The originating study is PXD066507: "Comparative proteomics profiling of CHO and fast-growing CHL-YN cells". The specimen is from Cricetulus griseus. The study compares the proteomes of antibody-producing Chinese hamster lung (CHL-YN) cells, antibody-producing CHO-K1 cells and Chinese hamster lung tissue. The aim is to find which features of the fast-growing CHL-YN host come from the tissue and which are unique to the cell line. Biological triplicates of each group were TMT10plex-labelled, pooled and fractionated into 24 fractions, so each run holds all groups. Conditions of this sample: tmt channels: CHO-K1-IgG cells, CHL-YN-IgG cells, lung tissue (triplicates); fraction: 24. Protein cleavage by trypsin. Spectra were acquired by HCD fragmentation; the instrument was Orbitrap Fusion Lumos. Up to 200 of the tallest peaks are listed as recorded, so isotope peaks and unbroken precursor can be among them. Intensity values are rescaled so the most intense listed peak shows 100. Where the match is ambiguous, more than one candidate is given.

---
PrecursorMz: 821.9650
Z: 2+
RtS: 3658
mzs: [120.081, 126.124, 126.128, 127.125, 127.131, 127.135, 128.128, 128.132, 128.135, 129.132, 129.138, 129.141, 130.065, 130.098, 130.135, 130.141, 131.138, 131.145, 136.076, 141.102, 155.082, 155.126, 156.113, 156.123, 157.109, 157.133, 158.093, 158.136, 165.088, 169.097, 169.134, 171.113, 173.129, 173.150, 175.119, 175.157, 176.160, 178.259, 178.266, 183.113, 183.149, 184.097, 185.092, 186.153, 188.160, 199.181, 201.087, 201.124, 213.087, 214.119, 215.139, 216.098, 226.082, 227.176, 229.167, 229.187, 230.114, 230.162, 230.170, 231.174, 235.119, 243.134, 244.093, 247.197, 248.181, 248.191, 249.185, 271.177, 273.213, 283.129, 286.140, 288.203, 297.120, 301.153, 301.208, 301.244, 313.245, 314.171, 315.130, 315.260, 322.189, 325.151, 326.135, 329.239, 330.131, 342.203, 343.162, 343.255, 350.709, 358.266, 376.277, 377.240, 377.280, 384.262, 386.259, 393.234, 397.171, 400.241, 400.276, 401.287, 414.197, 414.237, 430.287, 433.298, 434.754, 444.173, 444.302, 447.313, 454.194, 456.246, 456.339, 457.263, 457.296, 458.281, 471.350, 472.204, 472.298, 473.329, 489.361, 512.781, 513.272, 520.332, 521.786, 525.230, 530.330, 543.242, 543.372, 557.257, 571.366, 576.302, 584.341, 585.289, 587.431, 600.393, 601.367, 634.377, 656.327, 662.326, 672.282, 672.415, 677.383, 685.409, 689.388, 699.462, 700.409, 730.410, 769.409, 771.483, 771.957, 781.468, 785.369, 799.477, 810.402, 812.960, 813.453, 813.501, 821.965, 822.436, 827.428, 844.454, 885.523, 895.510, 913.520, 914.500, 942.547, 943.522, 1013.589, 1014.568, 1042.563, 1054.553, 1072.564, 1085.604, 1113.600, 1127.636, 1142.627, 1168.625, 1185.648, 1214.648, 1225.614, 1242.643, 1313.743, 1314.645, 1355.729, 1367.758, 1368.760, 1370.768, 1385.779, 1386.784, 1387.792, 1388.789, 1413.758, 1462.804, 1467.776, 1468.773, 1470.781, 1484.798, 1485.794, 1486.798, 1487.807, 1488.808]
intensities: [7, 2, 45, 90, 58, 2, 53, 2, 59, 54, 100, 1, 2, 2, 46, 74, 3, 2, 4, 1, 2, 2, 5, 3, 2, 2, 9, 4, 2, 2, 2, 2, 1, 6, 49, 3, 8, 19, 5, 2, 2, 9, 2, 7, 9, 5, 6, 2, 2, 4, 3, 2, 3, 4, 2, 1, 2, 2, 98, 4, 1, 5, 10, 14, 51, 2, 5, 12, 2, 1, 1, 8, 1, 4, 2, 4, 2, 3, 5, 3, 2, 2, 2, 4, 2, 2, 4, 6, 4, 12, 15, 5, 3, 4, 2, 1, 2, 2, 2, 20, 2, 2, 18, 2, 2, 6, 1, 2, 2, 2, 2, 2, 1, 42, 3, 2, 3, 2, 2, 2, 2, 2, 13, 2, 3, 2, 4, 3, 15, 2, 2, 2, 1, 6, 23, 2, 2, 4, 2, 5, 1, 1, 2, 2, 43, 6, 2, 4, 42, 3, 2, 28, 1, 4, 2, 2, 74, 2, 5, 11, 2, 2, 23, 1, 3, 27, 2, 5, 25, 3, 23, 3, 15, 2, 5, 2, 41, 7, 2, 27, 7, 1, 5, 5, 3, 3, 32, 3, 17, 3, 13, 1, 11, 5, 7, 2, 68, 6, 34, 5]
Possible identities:
- (+229.16)-K(+100.02)LEVNEAELLR (confidence 90%)
PTMs: a TMT 6/10/11-plex tag on the N-terminus and succinylation on K1; Elemental formula: C69[13C]4H124N17[15N]O24; Precursor mass error: +0.9 ppm; Bonds covered: 10 of 10; Protein: Caveolae associated 1 (Cavin1, G3HLX0); Protein positions: 139-149; Taxon: Cricetulus griseus; Observed mass: 1641.915 Da; Order not fixed by the main ion series: none
Marked peaks: 175.119 y1, 288.203 y2, 401.287 y3, 530.330 y4, 601.367 y5, 730.410 y6, 844.454 y7, 943.522 y8, 1072.564 y9, 1185.648 y10, 458.281 b1, 571.366 b2, 700.409 b3, 799.477 b4, 913.520 b5, 457.263 b5++, 1042.563 b6, 521.786 b6++, 1113.600 b7, 1242.643 b8, 1355.729 b9, 157.109 y1-H2O, 158.093 y1-NH3, 271.177 y2-NH3, 384.262 y3-NH3, 584.341 y5-NH3, 827.428 y7-NH3, 1054.553 y9-H2O, 1168.625 y10-NH3, 781.468 b4-H2O, 895.510 b5-H2O, 512.781 b6-H2O++, 513.272 b6-NH3++, 1225.614 b8-NH3, 430.287 a1, 543.372 a2, 672.415 a3, 771.483 a4, 885.523 a5, 1014.568 a6, 1085.604 a7, 1214.648 a8, 812.960 p-H2O++, 821.965 p++, 199.181 int. LL-CO, 201.087 int. EA, 214.119 int. VN, 215.139 int. LE-CO, 216.098 int. NE-CO, 226.082 int. NE-H2O, 227.176 int. LL, 243.134 int. LE, 244.093 int. NE, 297.120 int. NEA-H2O, 314.171 int. AEL, 315.130 int. NEA, 325.151 int. EVN-H2O, 330.131 int. EAE, 342.203 int. LEV, 343.162 int. EVN, 414.197 int. VNEA, 444.173 int. NEAE, 456.246 int. LEVN, 472.204 int. EVNE, 230.170 intact tag, 126.124 reporter ion, 126.128 reporter ion, 127.125 reporter ion, 127.131 reporter ion, 127.135 reporter ion, 128.128 reporter ion, 128.132 reporter ion, 128.135 reporter ion, 129.132 reporter ion, 129.138 reporter ion, 129.141 reporter ion, 130.135 reporter ion, 130.141 reporter ion, 131.138 reporter ion, 131.145 reporter ion, 231.174 intact tag isotope